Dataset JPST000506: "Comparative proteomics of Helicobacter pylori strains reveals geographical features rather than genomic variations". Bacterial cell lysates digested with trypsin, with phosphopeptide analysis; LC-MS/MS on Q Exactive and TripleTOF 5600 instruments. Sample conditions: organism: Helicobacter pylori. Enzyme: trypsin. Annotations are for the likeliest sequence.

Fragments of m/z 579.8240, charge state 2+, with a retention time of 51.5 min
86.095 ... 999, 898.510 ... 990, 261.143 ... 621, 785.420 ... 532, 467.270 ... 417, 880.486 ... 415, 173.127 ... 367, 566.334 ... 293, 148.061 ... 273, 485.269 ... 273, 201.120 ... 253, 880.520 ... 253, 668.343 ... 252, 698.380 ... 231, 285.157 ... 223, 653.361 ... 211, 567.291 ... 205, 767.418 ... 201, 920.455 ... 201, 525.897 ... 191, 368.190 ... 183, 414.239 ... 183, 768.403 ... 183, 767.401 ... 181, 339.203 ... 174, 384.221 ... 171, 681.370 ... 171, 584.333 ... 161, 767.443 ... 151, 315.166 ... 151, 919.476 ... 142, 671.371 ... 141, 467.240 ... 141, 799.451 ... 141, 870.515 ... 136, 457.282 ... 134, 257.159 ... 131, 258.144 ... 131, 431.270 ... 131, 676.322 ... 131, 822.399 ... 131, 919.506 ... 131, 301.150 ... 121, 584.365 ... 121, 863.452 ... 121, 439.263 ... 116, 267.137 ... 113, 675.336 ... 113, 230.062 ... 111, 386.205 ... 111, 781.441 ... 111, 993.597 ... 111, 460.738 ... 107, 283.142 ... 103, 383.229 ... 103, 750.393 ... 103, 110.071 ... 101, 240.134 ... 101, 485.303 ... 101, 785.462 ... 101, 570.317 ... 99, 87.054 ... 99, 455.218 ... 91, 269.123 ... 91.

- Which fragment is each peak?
  86.095: immonium L/I; 87.054: immonium N; 148.061: y1; 173.127: a2; 201.120: b2; 240.134: b3-18; 258.144: b3; 261.143: y2; 283.142: int(VSN-18); 285.157: int(VGAG); 301.150: int(VSN); 315.166: int(SNI); 368.190: b5-18; 386.205: b5; 414.239: int(VSNI); 457.282: a6; 467.270: b6-18; 485.269: b6; 566.334: b7-18; 584.333: b7; 653.361: b8-18; 671.371: b8; 767.401: b9-18; 768.403: b9-17; 785.420: b9; 880.486: b10-18; 898.510: b10; 993.597: b11-18

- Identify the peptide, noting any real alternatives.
  TVGAGVVSNIIE (secure)

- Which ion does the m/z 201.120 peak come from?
  The ion b2 gives the peak at m/z 201.120; it corresponds to the first 2 residues (TV), charge 1+.

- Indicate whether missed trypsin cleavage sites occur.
  Missed cleavages: none.

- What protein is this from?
  Elongation factor Tu (tuf, P56003, Helicobacter pylori), residues 388 to 399.

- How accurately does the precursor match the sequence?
  Error +3.7 ppm vs. calculated m/z 579.8219.